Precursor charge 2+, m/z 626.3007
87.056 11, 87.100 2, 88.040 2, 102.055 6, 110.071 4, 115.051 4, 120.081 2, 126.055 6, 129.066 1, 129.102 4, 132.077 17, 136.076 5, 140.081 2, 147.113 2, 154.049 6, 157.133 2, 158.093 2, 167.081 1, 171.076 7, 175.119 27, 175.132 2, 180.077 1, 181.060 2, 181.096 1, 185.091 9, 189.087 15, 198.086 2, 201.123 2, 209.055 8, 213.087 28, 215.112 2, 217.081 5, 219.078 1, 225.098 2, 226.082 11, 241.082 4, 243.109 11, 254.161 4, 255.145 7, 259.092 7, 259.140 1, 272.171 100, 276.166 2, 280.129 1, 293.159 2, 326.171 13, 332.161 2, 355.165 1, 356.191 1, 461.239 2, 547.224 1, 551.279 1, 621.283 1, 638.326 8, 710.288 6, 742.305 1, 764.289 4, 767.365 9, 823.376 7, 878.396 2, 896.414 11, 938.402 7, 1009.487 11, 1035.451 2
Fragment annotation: 175.12 (y1 +R); 276.17 (y2 +T); 638.33 (y5 +NTF); 767.37 (y6 +E); 896.41 (y7 +E); 1009.49 (y8 +L); 243.11 (b2 +NQ); 356.19 (b3 +L); 158.09 (y1-17); 259.14 (y2-17); 878.40 (y7-18); 225.10 (b2-18); 226.08 (b2-17); 87.06 (a1); 215.11 (a2); 102.06 (E immonium); 120.08 (F immonium)
Proposed peptide: NQLEENTFTR
Probability correct: 0.99
Runners-up: none in contention
Modified residues: none | Mass error: -1.8 ppm | Matched intensity: 27% | Bond coverage: 6 of 9 | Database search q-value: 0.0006 | Precursor neutral mass: 1250.587 Da
Likely co-fragmented peptide: SEPDLYC[Carbamidomethyl]DPR, charge 2, m/z 626.27; its peaks: 217.08 (b2); 272.17 (y2); 547.22 (y4); 710.29 (y5); 823.38 (y6); 938.40 (y7); 1035.45 (y8)

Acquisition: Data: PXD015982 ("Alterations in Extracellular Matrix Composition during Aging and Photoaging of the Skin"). Sample source (organism): Homo sapiens. Sample details: material: skin, forearm (sun-exposed). For digestion, trypsin was used. MS/MS acquired on LTQ Orbitrap Velos.